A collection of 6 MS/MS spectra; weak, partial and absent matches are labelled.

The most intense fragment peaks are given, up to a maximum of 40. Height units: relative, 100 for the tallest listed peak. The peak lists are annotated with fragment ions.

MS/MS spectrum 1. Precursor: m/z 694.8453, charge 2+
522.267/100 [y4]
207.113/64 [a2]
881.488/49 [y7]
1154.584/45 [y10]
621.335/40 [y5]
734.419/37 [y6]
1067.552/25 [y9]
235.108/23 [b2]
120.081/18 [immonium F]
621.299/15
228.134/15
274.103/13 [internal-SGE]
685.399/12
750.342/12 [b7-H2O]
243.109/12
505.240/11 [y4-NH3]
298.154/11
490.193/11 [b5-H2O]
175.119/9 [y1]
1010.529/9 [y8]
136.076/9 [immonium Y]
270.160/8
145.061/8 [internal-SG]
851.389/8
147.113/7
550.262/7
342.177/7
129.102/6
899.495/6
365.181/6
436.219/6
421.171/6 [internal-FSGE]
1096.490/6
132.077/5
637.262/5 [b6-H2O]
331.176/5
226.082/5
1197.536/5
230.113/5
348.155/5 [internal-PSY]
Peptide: SFSGEFLVPSYR
How sure: secure, 99%
PTMs: none; Explained intensity: 76%; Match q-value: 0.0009

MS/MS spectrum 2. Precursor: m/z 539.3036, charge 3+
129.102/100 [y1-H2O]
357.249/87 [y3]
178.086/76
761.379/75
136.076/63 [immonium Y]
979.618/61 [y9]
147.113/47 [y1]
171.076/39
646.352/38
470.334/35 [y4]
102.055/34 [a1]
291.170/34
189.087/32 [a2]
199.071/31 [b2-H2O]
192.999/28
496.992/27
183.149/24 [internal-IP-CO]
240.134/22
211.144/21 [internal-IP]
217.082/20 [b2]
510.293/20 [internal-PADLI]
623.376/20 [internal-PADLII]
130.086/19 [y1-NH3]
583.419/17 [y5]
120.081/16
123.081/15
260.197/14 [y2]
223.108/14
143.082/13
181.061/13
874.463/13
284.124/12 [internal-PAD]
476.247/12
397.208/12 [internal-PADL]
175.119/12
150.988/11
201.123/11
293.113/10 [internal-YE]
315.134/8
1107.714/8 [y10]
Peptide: [+42.0106]-SSYEKPADLIIPIK
How sure: probable, 85%
PTMs: acetylation on the N-terminus; Explained intensity: 59%; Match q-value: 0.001; Protein: Peptide-N4-(N-acetyl-beta- glucosaminyl)asparagine amidase A-like (LOC104220039, A0A1U7W3D8)

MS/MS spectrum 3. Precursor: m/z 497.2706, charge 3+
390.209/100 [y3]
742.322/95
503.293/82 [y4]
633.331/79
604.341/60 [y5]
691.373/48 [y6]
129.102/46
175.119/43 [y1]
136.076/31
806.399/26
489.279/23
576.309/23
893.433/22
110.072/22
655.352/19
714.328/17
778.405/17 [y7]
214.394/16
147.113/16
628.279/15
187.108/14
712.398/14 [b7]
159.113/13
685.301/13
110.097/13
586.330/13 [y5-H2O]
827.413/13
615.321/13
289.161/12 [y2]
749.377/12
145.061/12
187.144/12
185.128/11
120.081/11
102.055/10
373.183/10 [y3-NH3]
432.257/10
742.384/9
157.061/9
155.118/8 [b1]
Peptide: [+26.0157]-KKLDGGSSSTLTNR
How sure: favoured, 70%

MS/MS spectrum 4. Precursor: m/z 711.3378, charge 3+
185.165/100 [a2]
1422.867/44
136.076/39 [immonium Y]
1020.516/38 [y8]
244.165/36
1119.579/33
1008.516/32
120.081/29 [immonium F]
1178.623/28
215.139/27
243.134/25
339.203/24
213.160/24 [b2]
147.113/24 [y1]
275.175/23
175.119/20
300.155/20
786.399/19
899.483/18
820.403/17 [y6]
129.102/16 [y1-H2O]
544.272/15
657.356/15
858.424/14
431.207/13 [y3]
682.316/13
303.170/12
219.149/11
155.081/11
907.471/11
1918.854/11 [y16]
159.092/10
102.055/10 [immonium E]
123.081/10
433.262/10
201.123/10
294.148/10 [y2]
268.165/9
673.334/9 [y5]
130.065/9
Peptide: IVGGYSEEFESLFLEHM[+15.9949]K with an M+1 precursor
How sure: probable, 85%
PTMs: oxidation on M17; Explained intensity: 40%; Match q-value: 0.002

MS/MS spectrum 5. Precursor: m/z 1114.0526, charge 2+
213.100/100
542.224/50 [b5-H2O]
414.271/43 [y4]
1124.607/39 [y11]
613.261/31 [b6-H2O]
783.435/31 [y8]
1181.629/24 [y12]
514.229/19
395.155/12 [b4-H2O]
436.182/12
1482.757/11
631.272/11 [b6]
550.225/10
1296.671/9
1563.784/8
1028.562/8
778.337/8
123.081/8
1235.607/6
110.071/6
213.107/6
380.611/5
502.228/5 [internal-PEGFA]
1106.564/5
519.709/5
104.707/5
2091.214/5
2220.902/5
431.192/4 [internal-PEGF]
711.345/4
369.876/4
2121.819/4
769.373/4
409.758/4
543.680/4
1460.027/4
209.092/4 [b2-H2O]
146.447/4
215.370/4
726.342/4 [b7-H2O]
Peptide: EPEGFAIWN[+0.9840]GPPFPSGQPGIK with an M+1 precursor
How sure: probable, 90%
PTMs: deamidation on N9; Explained intensity: 48%

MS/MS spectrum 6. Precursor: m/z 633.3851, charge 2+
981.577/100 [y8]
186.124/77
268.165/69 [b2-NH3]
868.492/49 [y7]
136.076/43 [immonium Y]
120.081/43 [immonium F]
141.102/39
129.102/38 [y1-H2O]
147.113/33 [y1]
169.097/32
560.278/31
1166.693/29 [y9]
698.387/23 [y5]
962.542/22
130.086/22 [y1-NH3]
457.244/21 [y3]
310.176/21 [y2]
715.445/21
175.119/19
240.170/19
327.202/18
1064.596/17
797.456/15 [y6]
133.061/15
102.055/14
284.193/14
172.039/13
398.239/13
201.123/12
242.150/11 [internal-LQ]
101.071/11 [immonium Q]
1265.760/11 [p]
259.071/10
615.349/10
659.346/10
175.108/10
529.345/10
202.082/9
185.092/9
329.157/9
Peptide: VK[+57.0215]LAVLQFYK
How sure: probable, 90%
PTMs: carbamidomethylation on K2; Explained intensity: 54%; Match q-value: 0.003

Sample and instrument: The sample analysed here came from Nicotiana benthamiana. The peptides result from digestion with trypsin. The peak lists were processed by MaxQuant, which moves fragments of known charge to their 1+ m/z.